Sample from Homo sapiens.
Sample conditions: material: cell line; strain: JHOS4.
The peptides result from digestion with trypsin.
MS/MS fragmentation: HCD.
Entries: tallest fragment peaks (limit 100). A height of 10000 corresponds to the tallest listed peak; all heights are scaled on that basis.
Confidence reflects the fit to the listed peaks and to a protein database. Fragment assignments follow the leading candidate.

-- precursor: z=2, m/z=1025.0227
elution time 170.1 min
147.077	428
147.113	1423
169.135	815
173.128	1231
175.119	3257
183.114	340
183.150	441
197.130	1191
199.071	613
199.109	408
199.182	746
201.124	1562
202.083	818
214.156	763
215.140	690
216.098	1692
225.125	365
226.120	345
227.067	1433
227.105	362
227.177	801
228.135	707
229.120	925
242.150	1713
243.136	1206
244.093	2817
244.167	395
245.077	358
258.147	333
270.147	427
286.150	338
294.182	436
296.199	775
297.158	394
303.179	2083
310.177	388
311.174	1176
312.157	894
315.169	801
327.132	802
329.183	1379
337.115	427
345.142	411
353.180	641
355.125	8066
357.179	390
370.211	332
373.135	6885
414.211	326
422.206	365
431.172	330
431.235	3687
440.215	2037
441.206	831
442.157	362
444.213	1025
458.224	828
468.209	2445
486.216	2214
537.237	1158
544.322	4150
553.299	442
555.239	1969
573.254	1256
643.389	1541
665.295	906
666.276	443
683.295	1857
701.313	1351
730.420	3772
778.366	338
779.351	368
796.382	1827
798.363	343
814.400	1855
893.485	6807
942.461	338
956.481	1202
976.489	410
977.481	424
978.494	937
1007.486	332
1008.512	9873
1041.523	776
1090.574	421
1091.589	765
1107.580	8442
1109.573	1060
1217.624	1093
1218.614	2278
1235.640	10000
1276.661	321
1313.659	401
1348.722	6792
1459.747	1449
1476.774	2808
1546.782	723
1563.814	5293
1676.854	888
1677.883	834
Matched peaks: LS-CO internal (173.128); y1 (175.119); LS-H2O internal (183.114); LS internal (201.124); QL-CO internal (214.156); SQ internal (216.098); b2-H2O (227.067); QV internal (228.135); QL internal (242.150); DQ internal (244.093); b2 (245.077); y2-NH3 (286.150); y2 (303.179); QLS-H2O internal (311.174); QLS internal (329.183); a3 (345.142); b3-H2O (355.125); DQL internal (357.179); QLQ internal (370.211); b3 (373.135); y3-NH3 (414.211); y3 (431.235); DQLS internal (444.213); a4 (458.224); b4-H2O (468.209); b4 (486.216); y4 (544.322); b5-H2O (555.239); b5 (573.254); y5 (643.389); b6-H2O (683.295); b6 (701.313); y6 (730.420); b7-H2O (796.382); b7 (814.400); y7 (893.485); b8 (942.461); y8 (1008.512); b9 (1041.523); y9 (1107.580); y10-H2O (1217.624); y10-NH3 (1218.614); y10 (1235.640); y11 (1348.722); y12-NH3 (1459.747); y12 (1476.774); y13-NH3 (1546.782); y13 (1563.814)
Peptide candidates: {"EDQLSQLQVDYSVLQQR": "near certain"}
Chemical formula: C87H141N25O32; Calculated mass: 2048.0174 Da; Precursor error: +6.5 ppm; Intensity explained: 78%; Backbone bonds with an ion: 15 of 16; Protein match: Filamin-A-interacting protein 1 (FILIP1, Q7Z7B0); Residues: 738-754; Order not shown by the fragments: E1-D2